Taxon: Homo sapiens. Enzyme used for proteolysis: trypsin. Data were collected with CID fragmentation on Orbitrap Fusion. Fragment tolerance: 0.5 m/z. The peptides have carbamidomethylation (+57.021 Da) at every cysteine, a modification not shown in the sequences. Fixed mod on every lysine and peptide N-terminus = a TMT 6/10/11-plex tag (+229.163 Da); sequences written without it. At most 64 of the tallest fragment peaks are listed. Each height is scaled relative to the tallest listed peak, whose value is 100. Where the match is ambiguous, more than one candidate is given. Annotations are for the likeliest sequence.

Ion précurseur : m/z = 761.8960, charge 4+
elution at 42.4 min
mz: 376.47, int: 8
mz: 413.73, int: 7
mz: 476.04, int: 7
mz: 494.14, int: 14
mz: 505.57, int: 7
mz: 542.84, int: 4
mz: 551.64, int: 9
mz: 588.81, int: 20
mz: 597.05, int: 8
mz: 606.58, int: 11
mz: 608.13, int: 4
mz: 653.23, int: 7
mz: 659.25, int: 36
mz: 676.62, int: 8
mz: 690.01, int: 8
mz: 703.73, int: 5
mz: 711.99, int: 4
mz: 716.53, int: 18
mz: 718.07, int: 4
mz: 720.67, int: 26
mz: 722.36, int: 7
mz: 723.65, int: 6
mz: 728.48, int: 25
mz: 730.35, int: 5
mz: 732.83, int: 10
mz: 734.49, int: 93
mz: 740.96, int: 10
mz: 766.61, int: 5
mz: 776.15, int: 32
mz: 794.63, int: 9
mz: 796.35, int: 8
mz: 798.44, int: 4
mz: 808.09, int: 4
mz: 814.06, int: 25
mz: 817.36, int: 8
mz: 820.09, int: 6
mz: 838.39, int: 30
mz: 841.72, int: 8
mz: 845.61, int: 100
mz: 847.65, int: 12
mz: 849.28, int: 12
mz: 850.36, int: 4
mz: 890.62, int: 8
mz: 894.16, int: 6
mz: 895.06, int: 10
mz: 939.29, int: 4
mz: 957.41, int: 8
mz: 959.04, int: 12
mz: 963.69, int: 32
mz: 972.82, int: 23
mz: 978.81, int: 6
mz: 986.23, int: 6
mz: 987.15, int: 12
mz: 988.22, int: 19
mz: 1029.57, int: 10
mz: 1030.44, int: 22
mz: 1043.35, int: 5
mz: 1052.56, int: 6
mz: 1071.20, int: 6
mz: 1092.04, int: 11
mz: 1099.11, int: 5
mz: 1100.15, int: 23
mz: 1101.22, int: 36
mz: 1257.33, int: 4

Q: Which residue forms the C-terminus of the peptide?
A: Lysine, symbol K.

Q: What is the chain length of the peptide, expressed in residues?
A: 22 residues in total.

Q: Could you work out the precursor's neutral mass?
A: 3043.555 Da, from (m/z − 1.00728) × 4.

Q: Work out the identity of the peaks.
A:
* 376.47 = y1
* 505.57 = y2
* 606.58 = y3
* 494.14 = y6++
* 551.64 = y7++
* 794.63 = y9++
* 838.39 = y10++
* 959.04 = y12++
* 734.49 = y15+++
* 716.53 = b6
* 845.61 = b7
* 972.82 = b15++
* 1030.44 = b16++
* 732.83 = b17+++
* 776.15 = b18+++
* 847.65 = b20+++
* 963.69 = b15-H2O++
* 720.67 = y4 or b13-H2O++
* 814.06 = b19+++ or y18-H2O+++

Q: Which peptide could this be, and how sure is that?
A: TSGLAGEPEGELSKEDHENTEK
P(correct): 0.99
Other contenders: nothing close

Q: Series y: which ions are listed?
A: y1, y2, y3, y6, y7, y9, y10, y12 and y15.

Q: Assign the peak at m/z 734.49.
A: Ion: y15+++. m/z: 734.49. Corresponds to the last 15 residues (PEGELSKEDHENTEK), charge 3+.